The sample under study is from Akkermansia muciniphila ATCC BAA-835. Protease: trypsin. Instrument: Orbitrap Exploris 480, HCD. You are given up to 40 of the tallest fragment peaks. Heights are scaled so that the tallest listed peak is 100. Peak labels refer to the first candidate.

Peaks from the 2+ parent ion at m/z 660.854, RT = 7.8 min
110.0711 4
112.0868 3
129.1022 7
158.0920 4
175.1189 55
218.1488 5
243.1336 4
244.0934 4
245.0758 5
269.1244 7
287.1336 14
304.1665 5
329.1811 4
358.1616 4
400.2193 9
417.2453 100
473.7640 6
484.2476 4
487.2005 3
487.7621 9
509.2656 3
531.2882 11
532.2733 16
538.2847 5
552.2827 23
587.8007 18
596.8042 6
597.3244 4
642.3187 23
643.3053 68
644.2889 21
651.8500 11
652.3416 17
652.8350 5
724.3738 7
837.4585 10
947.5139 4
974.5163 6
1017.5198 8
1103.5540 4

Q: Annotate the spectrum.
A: imm(H) 110.0711, imm(R-NH3) 112.0868, y1-H2O 129.1022, y2 218.1488, y3-H2O 329.1811, y4 484.2476, b8++ 487.7621, b9++ 552.2827, b10++ 587.8007, prec-H2O++ 651.8500, prec-NH3++ 652.3416, b6 724.3738, b7 837.4585, b8 974.5163, b9 1103.5540

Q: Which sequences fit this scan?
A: RSITHELHEAK
Reliability: very high, 99%

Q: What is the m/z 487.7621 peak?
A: What appears at m/z 487.7621 is b8++, namely the first 8 residues (RSITHELH), charge 2+.

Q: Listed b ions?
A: b6, b7, b8, b9 and b10.

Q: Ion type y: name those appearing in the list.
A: y2 and y4.

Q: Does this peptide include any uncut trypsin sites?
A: 1; cleavage was missed after R1.